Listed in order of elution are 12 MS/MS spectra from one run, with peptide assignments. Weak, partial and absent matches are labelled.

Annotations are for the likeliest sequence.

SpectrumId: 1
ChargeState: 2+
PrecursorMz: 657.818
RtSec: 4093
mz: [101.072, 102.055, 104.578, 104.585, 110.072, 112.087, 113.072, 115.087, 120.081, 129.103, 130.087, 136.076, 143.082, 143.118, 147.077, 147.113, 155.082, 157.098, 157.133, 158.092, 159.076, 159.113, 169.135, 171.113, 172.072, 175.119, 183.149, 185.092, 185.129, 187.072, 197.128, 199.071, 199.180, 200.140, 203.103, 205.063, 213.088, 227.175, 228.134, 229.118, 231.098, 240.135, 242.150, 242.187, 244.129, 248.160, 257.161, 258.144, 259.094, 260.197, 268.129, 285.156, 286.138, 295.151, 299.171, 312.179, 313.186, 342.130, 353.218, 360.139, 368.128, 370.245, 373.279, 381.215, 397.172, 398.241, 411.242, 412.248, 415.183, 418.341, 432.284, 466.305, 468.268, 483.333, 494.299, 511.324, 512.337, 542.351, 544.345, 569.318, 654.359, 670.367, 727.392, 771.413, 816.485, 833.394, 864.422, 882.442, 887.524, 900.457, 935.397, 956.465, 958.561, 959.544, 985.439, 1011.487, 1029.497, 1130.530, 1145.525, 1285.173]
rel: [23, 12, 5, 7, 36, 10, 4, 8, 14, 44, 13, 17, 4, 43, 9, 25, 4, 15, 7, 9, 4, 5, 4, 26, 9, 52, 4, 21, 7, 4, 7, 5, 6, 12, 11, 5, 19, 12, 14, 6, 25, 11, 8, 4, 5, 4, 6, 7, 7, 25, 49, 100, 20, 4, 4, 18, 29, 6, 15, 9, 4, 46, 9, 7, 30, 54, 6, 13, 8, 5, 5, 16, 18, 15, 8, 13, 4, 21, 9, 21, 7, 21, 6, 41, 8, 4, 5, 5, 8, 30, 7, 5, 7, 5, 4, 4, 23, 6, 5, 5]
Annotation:
175.12: y1
312.18: y2
411.24: y3
468.27: y4
569.32: y5
670.37: y6
771.41: y7
900.46: y8
1029.50: y9
1130.53: y10
185.09: b2
286.14: b3
415.18: b4
158.09: y1-NH3
295.15: y2-NH3
882.44: y8-H2O
1011.49: y9-H2O
268.13: b3-H2O
397.17: b4-H2O
985.44: b10-H2O
157.10: a2
258.14: a3
342.13: int. TEE-H2O
360.14: int. TEE
102.06: imm(E)
110.07: imm(H)
112.09: imm(R-NH3)
Best hit: (+27.99)-GVTEETTTGVHR [85%]
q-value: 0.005
Residues the ladder does not order: G1-V2

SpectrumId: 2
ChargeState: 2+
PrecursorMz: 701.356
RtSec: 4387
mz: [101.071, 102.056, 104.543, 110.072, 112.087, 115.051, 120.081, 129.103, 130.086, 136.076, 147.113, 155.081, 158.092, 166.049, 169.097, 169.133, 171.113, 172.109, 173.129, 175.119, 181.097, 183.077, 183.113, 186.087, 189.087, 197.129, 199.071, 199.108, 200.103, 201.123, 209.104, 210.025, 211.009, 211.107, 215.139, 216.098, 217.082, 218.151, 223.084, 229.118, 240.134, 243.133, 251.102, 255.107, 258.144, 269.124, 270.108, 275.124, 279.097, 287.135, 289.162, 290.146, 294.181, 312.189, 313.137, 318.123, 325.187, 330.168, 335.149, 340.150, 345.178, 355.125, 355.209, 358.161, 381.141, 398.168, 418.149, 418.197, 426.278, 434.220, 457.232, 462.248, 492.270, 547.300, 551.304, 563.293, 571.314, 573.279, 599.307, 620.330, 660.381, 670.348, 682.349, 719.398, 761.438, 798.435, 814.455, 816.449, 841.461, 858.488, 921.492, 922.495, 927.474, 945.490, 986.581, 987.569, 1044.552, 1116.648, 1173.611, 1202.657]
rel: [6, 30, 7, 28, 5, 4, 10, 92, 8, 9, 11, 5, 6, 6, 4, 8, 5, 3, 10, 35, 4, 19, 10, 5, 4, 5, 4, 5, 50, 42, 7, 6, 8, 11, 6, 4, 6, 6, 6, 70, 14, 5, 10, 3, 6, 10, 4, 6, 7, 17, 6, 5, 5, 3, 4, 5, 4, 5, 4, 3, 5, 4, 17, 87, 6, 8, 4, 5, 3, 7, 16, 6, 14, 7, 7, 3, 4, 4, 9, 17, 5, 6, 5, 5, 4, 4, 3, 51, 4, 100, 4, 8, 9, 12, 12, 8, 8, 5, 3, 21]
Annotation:
147.11: y1
218.15: y2
355.21: y3
492.27: y4
620.33: y6
719.40: y7
816.45: y8
945.49: y9
1044.55: y10
1173.61: y11
229.12: b2
358.16: b3
457.23: b4
129.10: y1-H2O
130.09: y1-NH3
927.47: y9-H2O
211.11: b2-H2O
340.15: b3-H2O
201.12: a2
330.17: a3
325.19: int. PVGA
462.25: int. PVGAH
599.31: int. PVGAHH
102.06: imm(E)
110.07: imm(H)
Best hit: (+27.99)-SIEVEPVGAHHAK [85%]
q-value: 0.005
Residues the ladder does not order: S1-I2, G8-A9

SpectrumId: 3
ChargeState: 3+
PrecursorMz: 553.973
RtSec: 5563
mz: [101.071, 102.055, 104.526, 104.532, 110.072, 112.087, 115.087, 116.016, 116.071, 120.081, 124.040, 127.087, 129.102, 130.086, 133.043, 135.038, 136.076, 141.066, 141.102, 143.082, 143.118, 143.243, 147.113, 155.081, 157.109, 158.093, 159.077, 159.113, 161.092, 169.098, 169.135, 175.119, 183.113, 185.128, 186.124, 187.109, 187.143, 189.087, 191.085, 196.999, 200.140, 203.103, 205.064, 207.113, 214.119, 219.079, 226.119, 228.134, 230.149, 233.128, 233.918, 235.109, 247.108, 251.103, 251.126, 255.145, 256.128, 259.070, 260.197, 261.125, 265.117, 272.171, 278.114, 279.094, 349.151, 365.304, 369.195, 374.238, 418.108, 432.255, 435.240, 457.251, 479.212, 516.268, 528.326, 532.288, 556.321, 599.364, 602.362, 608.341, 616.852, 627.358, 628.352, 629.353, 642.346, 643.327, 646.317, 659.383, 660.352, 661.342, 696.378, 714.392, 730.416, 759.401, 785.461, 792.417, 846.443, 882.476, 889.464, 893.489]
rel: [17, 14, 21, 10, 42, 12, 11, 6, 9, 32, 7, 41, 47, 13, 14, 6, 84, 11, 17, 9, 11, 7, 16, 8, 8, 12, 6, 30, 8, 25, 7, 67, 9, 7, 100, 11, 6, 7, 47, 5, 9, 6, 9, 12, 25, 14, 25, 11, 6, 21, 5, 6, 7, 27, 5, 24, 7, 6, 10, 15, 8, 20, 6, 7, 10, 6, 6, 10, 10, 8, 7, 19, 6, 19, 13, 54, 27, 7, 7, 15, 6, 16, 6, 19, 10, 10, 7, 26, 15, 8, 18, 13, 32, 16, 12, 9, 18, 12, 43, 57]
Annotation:
175.12: y1
272.17: y2
435.24: y3
532.29: y4
660.35: y5
846.44: y7
457.25: b5
556.32: b6
627.36: b7
714.39: b8
157.11: y1-H2O
158.09: y1-NH3
255.15: y2-NH3
643.33: y5-NH3
628.35: y12-H2O(2+)
696.38: b8-H2O
882.48: b10-H2O
528.33: a6
599.36: a7
228.13: int. GAV
101.07: imm(Q)
112.09: imm(R-NH3)
136.08: imm(Y)
Best hit: RTAGAVASVSVQPYPR via the M+1 peak [99%]
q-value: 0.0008
Residues the ladder does not order: R1-A5, S10-V11

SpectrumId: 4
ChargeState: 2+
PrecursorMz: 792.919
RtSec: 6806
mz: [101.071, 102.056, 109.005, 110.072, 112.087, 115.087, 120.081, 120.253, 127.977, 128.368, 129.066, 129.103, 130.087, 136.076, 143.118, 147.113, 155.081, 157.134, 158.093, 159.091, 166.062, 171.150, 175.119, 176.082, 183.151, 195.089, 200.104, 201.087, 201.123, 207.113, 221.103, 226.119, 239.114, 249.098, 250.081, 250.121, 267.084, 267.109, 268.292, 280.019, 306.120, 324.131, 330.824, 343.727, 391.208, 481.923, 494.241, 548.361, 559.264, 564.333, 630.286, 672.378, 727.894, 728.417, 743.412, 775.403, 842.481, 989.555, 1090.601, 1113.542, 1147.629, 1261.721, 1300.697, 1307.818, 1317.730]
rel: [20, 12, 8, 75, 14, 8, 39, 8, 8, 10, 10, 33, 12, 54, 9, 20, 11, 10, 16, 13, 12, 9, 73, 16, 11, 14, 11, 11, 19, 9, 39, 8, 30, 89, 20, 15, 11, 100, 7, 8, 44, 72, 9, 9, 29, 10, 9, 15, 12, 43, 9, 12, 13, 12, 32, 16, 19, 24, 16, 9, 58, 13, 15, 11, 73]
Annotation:
175.12: y1
672.38: y5
743.41: y6
842.48: y7
989.56: y8
1090.60: y9
1147.63: y10
1317.73: y12
727.89: y13(2+)
267.11: b2
324.13: b3
494.24: b5
158.09: y1-NH3
1300.70: y12-NH3
249.10: b2-H2O
306.12: b3-H2O
102.06: a1
239.11: a2
195.09: int. HG
200.10: int. AQ
101.07: imm(Q)
110.07: imm(H)
112.09: imm(R-NH3)
120.08: imm(F)
Best hit: EHGLGTFVAQQQLR via the M+1 peak [99%]
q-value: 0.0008
Residues the ladder does not order: Q10-L13

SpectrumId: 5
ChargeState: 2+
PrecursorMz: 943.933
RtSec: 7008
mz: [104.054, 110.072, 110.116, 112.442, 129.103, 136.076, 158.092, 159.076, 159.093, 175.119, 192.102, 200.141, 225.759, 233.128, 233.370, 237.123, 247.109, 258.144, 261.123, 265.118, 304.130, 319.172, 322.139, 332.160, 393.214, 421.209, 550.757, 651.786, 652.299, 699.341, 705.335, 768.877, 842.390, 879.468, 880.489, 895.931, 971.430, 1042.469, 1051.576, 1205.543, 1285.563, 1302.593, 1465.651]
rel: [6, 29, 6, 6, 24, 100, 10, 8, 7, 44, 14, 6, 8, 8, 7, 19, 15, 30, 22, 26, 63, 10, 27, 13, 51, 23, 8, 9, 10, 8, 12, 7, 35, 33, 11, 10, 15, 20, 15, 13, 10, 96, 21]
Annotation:
175.12: y1
705.34: y5
842.39: y6
971.43: y7
1042.47: y8
1205.54: y9
1302.59: y10
651.79: y10(2+)
1465.65: y11
265.12: b2
322.14: b3
421.21: b4
158.09: y1-NH3
1285.56: y10-NH3
247.11: b2-H2O
304.13: b3-H2O
237.12: a2
393.21: a4
159.08: int. TG
233.13: int. YP-CO
258.14: int. TGV
261.12: int. YP
332.16: int. PYA
110.07: imm(H)
136.08: imm(Y)
159.09: imm(W)
Best hit: YTGVYPYAEHSEWQR via the M+1 peak [99%]
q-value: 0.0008
Residues the ladder does not order: Y1-T2, S11-Q14

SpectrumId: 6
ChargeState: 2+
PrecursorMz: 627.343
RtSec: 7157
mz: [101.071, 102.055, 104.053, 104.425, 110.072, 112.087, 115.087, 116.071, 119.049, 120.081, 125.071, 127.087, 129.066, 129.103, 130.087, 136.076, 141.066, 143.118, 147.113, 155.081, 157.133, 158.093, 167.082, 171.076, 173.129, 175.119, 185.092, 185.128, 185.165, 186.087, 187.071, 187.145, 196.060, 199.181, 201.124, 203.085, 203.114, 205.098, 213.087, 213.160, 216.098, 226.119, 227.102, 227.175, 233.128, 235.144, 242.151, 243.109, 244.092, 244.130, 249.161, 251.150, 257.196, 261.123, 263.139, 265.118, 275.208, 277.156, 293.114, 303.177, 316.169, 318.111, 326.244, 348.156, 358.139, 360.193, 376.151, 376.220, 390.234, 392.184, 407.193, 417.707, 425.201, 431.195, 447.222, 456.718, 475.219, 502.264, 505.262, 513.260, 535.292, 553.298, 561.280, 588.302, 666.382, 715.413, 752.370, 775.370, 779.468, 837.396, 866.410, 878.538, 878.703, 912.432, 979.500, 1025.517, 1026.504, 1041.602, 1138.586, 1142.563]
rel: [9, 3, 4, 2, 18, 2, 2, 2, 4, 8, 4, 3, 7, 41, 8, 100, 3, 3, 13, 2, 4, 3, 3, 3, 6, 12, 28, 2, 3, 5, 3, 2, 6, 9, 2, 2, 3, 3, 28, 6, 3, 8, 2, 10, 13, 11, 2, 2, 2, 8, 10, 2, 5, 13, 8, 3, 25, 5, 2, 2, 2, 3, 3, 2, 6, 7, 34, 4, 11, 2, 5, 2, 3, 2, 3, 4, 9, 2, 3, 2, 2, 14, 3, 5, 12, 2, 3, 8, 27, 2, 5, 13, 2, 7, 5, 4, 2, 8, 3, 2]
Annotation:
147.11: y1
275.21: y2
390.23: y3
553.30: y4
666.38: y5
779.47: y6
878.54: y7
1041.60: y8
213.09: b2
376.15: b3
475.22: b4
588.30: b5
129.10: y1-H2O
130.09: y1-NH3
257.20: y2-H2O
535.29: y4-H2O
358.14: b3-H2O
185.09: a2
348.16: a3
447.22: a4
185.17: int. VL-CO
199.18: int. LI-CO
213.16: int. VL
227.18: int. LI
233.13: int. PY-CO
235.14: int. YV-CO
244.13: int. DK
249.16: int. IY-CO
261.12: int. PY
263.14: int. YV
277.16: int. IY
326.24: int. VLI
360.19: int. PYV
392.18: int. IYD
407.19: int. YDK
136.08: imm(Y)
Best hit: DPYVLIYDKK [99%]
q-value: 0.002
Specificity: one end was not made by the enzyme
Residues the ladder does not order: D1-P2

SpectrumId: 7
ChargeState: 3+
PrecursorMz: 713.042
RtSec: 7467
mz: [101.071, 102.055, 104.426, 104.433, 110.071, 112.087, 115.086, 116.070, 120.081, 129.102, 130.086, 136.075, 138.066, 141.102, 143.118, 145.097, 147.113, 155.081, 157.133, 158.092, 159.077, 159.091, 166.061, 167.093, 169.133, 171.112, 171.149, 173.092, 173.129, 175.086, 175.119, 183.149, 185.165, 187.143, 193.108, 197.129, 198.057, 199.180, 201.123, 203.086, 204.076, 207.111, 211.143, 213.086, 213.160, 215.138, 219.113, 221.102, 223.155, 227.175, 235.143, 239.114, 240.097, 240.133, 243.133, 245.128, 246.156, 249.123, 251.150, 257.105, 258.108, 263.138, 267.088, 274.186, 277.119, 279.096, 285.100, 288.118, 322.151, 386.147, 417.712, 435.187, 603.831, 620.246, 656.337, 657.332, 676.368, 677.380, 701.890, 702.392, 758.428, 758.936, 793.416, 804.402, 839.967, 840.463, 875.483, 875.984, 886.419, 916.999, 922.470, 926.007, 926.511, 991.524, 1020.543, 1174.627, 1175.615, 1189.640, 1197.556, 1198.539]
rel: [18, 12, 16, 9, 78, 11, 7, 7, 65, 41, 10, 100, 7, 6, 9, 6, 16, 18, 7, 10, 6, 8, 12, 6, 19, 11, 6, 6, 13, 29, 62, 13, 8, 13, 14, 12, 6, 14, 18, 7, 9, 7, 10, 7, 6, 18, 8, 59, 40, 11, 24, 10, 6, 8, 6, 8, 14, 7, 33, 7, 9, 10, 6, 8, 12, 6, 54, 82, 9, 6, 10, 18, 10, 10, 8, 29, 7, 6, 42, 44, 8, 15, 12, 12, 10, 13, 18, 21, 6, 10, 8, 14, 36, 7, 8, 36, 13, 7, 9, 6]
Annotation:
175.12: y1
656.34: y6
603.83: y11(2+)
701.89: y13(2+)
758.43: y14(2+)
839.97: y15(2+)
875.48: y16(2+)
926.01: y17(2+)
285.10: b2
386.15: b3
620.25: b5
158.09: y1-NH3
991.52: y9-NH3
1189.64: y11-NH3
917.00: y17-H2O(2+)
221.10: b2-CH4SO
267.09: b2-H2O
322.15: b3-CH4SO
257.11: a2
288.12: int. SAE
102.06: imm(E)
110.07: imm(H)
112.09: imm(R-NH3)
136.08: imm(Y)
702.39: y13(2+) isotope
758.94: y14(2+) isotope
840.46: y15(2+) isotope
875.98: y16(2+) isotope
926.51: y17(2+) isotope
Best hit: M(+15.99)HTAYIPVPTPVRPPSAER via the M+2 peak [90%]
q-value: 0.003
Residues the ladder does not order: M1-H2, P7-V8, P9-R13, P14-E18

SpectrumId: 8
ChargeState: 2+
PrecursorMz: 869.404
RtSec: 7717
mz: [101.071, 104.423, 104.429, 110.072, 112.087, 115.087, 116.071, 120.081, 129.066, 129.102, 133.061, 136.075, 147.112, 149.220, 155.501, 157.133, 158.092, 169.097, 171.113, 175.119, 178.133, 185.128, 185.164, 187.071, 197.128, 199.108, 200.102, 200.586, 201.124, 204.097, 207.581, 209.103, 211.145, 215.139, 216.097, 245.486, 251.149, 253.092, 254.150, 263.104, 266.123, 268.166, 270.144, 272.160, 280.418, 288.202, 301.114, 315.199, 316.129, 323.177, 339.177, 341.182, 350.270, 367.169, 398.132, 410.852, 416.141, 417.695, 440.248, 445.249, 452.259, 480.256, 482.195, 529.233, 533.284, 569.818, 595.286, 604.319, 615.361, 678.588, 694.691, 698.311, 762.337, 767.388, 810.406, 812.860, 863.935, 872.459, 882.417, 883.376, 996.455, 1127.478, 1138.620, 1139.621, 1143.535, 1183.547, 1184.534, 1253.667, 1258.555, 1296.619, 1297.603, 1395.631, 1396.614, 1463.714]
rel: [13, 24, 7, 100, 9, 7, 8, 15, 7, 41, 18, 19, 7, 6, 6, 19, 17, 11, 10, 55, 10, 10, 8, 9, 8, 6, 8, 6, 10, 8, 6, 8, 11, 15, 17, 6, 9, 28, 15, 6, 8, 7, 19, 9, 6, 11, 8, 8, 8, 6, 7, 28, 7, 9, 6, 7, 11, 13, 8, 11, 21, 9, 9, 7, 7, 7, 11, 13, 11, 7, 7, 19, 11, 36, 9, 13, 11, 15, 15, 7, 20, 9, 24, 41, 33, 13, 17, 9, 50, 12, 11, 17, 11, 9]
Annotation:
175.12: y1
288.20: y2
533.28: y4
604.32: y5
767.39: y6
882.42: y7
996.46: y8
1143.54: y9
1258.56: y10
1395.63: y11
698.31: y11(2+)
762.34: y13(2+)
812.86: y14(2+)
215.14: b2
272.16: b3
480.26: b5
595.29: b6
158.09: y1-NH3
197.13: b2-H2O
254.15: b3-H2O
452.26: a5
266.12: int. GAH
367.17: int. TGAH
110.07: imm(H)
112.09: imm(R-NH3)
120.08: imm(F)
136.08: imm(Y)
Best hit: ITGAHDFNDYAC(+71.04)ALR [75%]

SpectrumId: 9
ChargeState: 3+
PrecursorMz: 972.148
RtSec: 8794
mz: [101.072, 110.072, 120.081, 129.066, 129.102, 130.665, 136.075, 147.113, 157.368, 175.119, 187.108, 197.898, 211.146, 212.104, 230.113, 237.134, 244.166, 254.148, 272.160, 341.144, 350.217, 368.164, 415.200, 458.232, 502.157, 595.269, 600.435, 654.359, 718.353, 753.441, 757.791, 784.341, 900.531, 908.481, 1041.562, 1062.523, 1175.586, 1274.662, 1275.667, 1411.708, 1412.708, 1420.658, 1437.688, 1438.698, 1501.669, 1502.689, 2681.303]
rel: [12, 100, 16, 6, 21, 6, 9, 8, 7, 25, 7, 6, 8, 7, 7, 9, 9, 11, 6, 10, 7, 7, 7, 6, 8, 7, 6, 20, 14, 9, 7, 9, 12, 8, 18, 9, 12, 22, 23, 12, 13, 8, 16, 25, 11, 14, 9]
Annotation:
175.12: y1
718.35: y6
1501.67: y13
458.23: b7(2+)
1062.52: b8
1175.59: b9
1274.66: b10
1411.71: b11
1437.69: y13-CH4SO
341.14: int. PDQ
350.22: int. IVH
415.20: int. VPAM(+15.99)
101.07: imm(Q)
110.07: imm(H)
120.08: imm(F)
136.08: imm(Y)
1275.67: b10 isotope
1412.71: b11 isotope
1438.70: y13-CH4SO isotope
Best hit: MRHYEVVFIVHPDQSEQVPAM(+15.99)VER via the M+2 peak [85%]
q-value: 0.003
Residues the ladder does not order: M1-V7, P12-V18, P19-E23

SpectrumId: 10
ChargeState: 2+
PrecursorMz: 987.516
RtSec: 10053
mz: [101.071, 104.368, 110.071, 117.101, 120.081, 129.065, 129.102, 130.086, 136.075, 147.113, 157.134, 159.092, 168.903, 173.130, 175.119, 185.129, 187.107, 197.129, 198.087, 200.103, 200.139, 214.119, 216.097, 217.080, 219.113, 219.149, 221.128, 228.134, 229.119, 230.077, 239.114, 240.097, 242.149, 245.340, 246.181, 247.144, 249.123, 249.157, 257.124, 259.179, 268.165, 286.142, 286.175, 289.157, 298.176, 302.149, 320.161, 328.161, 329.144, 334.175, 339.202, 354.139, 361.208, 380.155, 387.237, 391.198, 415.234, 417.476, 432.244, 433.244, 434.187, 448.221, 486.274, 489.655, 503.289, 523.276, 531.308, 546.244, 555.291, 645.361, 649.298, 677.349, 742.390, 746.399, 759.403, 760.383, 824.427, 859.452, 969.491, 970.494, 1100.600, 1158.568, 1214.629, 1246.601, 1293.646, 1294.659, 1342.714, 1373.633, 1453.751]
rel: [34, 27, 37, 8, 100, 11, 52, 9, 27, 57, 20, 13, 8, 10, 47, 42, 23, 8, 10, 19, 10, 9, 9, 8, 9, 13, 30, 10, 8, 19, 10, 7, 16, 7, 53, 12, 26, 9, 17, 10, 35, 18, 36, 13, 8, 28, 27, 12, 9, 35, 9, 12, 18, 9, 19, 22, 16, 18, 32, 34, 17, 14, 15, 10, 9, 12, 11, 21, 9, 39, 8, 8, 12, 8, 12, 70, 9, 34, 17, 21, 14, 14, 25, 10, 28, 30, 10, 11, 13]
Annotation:
147.11: y1
246.18: y2
361.21: y3
432.24: y4
531.31: y5
645.36: y6
760.38: y7
859.45: y8
1100.60: y10
1342.71: y12
185.13: b2
286.18: b3
433.24: b4
129.10: y1-H2O
130.09: y1-NH3
969.49: y9-H2O
268.17: b3-H2O
415.23: b4-H2O
486.27: b5-H2O
742.39: b7-H2O
970.49: b9-NH3
157.13: a2
200.10: int. AQ
200.14: int. NL-CO
214.12: int. NV
219.11: int. FA
221.13: int. TF-CO
228.13: int. NL
230.08: int. N(+0.98)N
242.15: int. LQ
249.12: int. TF
257.12: int. QQ
302.15: int. ATF-H2O
320.16: int. ATF
328.16: int. AQQ
329.14: int. VN(+0.98)N
391.20: int. ATFA
448.22: int. TFAQ
101.07: imm(Q)
120.08: imm(F)
Best hit: LATFAQQNLQVN(+0.98)NVADVK [95%]; alternatively LATFAQQNLQVNN(+0.98)VADVK [5%]
Localization is not certain.
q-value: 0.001
Residues the ladder does not order: L1-A2, A5-Q6, Q7-N8, L9-Q10

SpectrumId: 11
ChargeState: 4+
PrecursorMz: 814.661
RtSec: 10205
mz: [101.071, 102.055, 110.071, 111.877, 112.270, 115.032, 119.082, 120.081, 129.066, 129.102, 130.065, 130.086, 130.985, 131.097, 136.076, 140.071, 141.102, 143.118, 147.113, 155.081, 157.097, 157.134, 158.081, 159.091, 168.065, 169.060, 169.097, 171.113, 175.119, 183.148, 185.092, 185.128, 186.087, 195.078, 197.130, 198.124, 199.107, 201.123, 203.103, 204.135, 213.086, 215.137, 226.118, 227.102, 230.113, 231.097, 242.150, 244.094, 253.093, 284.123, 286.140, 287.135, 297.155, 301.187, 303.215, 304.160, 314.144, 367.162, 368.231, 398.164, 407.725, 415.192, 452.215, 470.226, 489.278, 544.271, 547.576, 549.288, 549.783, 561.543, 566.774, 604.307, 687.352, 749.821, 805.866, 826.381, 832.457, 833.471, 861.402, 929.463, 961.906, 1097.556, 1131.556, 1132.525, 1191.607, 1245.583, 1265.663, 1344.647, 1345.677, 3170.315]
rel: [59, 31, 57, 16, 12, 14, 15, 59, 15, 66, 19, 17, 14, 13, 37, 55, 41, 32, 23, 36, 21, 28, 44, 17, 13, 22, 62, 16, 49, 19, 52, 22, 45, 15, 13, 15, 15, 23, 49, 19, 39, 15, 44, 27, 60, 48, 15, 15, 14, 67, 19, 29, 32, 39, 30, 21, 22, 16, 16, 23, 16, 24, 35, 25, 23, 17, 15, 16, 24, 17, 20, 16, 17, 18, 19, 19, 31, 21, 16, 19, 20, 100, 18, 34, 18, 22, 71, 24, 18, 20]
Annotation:
147.11: y1
303.22: y2
489.28: y4
604.31: y5
407.73: y7(2+)
929.46: y8
1097.56: y10
549.29: y10(2+)
1265.66: y12
231.10: b2
129.10: y1-H2O
130.09: y1-NH3
1191.61: y23-H2O(2+)
213.09: b2-H2O
367.16: b4-H2O
102.06: a1
203.10: a2
226.12: int. PGA
242.15: int. AAV
284.12: int. PAD
287.14: int. TQG
297.16: int. QPA
314.14: int. QGQ
415.19: int. TQGQ
452.22: int. PAPAD
101.07: imm(Q)
110.07: imm(H)
Best hit: ETPGAAVLDHDGQALVTQGQPAPADPLDADRK via the M+2 peak [90%]
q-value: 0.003
Residues the ladder does not order: E1-T2, P3-Q20, P21-A22, P23-A24, P26-L27, A29-D30

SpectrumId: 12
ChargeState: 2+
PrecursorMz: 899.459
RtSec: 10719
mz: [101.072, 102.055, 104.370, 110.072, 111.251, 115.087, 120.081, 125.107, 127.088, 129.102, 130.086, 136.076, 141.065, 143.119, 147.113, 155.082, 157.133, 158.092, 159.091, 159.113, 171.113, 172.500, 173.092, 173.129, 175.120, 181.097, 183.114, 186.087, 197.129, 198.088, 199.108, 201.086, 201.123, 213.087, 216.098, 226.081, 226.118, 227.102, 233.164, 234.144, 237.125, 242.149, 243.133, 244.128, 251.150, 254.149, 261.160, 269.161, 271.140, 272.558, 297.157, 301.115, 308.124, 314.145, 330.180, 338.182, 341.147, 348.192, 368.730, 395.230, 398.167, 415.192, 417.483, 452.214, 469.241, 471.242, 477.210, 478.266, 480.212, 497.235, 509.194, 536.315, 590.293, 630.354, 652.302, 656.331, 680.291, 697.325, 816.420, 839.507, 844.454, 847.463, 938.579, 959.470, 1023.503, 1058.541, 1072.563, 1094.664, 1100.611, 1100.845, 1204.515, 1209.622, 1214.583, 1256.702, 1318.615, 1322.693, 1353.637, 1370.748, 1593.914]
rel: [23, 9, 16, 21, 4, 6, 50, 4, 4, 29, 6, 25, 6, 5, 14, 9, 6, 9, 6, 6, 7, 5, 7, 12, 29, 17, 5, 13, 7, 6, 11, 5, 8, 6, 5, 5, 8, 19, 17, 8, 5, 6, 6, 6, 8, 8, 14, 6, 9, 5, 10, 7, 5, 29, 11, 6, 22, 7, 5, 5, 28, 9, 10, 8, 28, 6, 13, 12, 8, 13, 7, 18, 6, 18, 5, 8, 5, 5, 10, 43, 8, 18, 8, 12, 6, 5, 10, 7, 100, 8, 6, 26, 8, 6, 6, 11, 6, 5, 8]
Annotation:
175.12: y1
338.18: y2
536.32: y4
847.46: y7
1100.61: y10
1256.70: y12
1370.75: y13
201.09: b2
697.33: b7
158.09: y1-NH3
680.29: b7-NH3
173.09: a2
254.15: int. GVP
271.14: int. NGV
301.12: int. ENG
341.15: int. PEN
398.17: int. PENG
497.24: int. PENGV
102.06: imm(E)
136.08: imm(Y)
Best hit: AEPENGVPGVPVDVVYR via the M+1 peak [75%]; alternatively AEPEN(+0.98)GVPGVPVDVVYR [20%]
The extra dalton could be deamidation or an isotope peak.

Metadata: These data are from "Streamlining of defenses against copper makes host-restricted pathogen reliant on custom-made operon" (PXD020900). Species: Bordetella bronchiseptica. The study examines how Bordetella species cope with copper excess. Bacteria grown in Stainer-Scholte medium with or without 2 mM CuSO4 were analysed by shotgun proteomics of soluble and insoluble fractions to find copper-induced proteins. Sample conditions: material: cells; medium: Stainer-Scholte medium. The proteins were cleaved with trypsin. The peptides were measured on Q Exactive.